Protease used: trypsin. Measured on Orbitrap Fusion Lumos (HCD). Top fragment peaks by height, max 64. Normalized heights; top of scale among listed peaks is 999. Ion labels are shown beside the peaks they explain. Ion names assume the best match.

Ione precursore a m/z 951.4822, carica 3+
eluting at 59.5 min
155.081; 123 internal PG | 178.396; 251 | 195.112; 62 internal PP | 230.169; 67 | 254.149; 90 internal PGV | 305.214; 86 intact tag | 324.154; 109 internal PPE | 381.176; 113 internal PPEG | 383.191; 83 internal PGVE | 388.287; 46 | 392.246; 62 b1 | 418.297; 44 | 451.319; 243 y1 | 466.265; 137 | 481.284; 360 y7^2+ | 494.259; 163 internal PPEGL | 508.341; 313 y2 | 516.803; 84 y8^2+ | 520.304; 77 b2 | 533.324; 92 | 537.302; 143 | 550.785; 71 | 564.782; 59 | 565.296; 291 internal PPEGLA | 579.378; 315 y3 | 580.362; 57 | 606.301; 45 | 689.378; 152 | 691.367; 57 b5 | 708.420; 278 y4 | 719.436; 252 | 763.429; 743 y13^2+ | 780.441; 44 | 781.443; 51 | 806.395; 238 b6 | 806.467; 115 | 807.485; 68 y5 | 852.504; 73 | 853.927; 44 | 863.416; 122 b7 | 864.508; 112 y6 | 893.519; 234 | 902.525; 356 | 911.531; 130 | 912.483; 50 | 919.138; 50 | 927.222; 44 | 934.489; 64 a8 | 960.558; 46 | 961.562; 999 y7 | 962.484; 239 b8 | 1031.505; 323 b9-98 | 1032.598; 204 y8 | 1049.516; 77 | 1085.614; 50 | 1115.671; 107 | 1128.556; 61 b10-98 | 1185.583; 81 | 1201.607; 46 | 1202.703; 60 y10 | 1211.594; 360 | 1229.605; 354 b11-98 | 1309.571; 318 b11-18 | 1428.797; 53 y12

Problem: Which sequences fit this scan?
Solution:
#1 [+304.2071]-SQGGGDGVS[+79.9663]PTPPEGLAPGVEAGK[+304.2071], highly likely, 95%
#2 [+304.2071]-SQGGGDGVSPT[+79.9663]PPEGLAPGVEAGK[+304.2071], less likely, 5%
Positional isomers that this scan does not fully resolve.

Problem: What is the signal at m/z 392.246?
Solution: The peak at m/z 392.246 belongs to b1, i.e. the first residue (S), charge 1+.

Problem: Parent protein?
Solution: Active breakpoint cluster region-related protein (ABR, Q12979), residues 64 to 87.

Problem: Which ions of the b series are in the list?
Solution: b1, b2, b5, b6, b7 and b8.

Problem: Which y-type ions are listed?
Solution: y1, y2, y3, y4, y5, y6, y7, y8, y10, y12 and y13.